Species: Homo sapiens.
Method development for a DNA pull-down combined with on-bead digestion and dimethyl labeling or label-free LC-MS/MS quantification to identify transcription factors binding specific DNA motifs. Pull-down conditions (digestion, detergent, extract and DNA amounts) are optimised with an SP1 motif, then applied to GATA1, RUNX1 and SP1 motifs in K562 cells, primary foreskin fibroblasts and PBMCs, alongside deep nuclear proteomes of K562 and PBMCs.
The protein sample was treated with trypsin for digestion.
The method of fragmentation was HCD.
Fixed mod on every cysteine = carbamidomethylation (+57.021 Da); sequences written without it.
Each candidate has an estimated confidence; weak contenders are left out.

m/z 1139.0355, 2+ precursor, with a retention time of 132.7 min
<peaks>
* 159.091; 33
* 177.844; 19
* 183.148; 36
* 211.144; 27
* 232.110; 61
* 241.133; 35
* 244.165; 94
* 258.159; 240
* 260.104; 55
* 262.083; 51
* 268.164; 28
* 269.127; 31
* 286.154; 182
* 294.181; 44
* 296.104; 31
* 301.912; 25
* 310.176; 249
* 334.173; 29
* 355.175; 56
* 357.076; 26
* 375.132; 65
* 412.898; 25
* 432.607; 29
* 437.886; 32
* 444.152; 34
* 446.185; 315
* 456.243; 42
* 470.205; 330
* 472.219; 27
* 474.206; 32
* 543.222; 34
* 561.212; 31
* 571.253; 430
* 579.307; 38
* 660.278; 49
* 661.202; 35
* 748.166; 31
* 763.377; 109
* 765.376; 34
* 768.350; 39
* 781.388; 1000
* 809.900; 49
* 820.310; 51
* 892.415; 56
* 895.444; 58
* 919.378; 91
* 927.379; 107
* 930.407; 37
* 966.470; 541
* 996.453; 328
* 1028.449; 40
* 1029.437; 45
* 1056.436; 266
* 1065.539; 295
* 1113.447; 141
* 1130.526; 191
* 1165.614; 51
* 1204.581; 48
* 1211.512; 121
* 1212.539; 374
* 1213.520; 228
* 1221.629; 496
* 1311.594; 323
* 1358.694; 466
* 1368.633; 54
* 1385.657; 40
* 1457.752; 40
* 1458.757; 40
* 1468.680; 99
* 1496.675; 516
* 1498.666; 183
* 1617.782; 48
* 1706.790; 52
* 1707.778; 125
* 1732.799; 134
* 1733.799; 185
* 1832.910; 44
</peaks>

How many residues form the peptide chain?
It has 19 residues.

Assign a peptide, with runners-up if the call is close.
  WVCVDCVHGVVGQPLTCYK [0.99]

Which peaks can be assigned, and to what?
y2 at 310.176, y3 at 470.205, y4 at 571.253, y6 at 781.388, y8 at 966.470, y9 at 1065.539, y11 at 1221.629, y12 at 1358.694, y13 at 1457.752, y14 at 1617.782, y15 at 1732.799, y17 2+ at 996.453, b2 at 286.154, b3 at 446.185, b5 at 660.278, b6 at 820.310, b7 at 919.378, b8 at 1056.436, b9 at 1113.447, b10 at 1212.539, b11 at 1311.594, b13 at 1496.675, y6-H2O at 763.377, y7-NH3 at 892.415, a2 at 258.159, a13 at 1468.680, precursor-NH3 2+ at 1130.526, int PL-CO at 183.148, int PL at 211.144, int VC-CO at 232.110, int VC at 260.104, int TC at 262.083, int CVD at 375.132, int PLTC at 472.219, imm(W) at 159.091, y13 isotope at 1458.757, y15 isotope at 1733.799